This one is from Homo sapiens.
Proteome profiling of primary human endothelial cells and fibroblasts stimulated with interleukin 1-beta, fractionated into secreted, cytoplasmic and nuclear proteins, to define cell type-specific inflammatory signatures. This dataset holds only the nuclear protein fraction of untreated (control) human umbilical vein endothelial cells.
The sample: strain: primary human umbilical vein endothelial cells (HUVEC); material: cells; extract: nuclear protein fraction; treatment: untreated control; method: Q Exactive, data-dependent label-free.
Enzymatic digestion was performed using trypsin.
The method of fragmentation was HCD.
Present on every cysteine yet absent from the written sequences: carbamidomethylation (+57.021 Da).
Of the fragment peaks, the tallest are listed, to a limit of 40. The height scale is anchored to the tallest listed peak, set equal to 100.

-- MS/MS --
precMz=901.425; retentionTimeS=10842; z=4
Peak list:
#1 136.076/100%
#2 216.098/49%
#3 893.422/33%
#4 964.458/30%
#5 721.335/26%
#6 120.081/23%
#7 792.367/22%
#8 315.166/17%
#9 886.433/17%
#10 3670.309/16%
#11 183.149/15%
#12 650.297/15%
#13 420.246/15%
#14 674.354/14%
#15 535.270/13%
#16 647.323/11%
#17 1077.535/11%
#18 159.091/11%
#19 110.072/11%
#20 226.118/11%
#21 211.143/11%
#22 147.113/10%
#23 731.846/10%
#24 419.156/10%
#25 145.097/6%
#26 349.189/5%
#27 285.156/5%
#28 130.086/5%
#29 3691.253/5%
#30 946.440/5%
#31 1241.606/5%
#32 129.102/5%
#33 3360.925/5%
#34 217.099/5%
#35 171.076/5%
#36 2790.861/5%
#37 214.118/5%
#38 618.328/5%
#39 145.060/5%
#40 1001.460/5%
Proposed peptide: TNVANFPGHSGPITSIAFSEN[+0.9840]GYYLATAADDSSVK
Estimated probability: 80%
Other possibilities: anything else (prob. 20%)
Precursor neutral mass: 3601.671 Da
Matched peaks: 147.113 y1, 420.246 y4, 535.270 y5, 650.297 y6, 721.335 y7, 792.367 y8, 893.422 y9, 964.458 y10, 1077.535 y11, 216.098 b2, 315.166 b3, 129.102 y1-18, 130.086 y1-17, 946.440 y10-18, 145.060 internal SG, 183.149 internal PI-28, 211.143 internal PI, 214.118 internal NV, 285.156 internal NVA, 110.072 immonium H, 120.081 immonium F, 136.076 immonium Y, 217.099 b2 isotope